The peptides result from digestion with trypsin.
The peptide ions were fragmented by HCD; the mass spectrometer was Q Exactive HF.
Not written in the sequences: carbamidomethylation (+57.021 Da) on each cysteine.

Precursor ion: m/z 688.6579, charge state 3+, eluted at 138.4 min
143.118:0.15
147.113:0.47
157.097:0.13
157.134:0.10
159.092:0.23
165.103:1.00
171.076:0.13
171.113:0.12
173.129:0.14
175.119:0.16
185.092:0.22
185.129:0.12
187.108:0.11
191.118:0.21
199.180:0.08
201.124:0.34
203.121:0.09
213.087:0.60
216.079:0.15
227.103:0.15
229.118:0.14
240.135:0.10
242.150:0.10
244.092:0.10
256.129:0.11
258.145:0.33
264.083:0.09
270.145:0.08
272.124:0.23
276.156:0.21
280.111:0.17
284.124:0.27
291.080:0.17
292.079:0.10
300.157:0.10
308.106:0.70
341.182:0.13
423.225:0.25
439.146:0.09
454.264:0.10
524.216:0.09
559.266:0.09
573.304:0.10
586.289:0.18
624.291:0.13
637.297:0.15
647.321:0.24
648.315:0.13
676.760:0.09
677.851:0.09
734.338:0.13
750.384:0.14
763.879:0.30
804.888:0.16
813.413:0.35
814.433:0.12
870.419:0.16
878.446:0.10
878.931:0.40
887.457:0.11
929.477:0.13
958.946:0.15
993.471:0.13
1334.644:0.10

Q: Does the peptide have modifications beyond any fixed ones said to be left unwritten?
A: No, none.

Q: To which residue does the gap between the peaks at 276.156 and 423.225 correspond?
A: The two peaks differ by 147.069; this matches phenylalanine (F), residue mass 147.068.

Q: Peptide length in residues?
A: Residues: 17.

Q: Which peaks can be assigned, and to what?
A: 147.113 is y1 | 276.156 is y2 | 423.225 is y3 | 586.289 is y4 | 887.457 is y7 | 677.851 is y11^2 | 763.879 is y13^2 | 813.413 is y14^2 | 878.931 is y15^2 | 958.946 is y16^2 | 308.106 is b2 | 439.146 is b3 | 258.145 is y2-H2O | 870.419 is y7-NH3 | 637.297 is b11-NH3^2 | 280.111 is a2

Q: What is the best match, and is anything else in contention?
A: FCMVGDRPVDLSTYFEK
Chance of being right: 99%
Further peaks fit a co-eluting peptide: GVDLDQLLDM(+15.99)SR, charge 2, m/z 689.34; its peaks: 157.097 is b2 | 175.119 is y1 | 272.124 is b3 | 524.216 is y4 | 750.384 is y6 | 878.446 is y7 | 993.471 is y8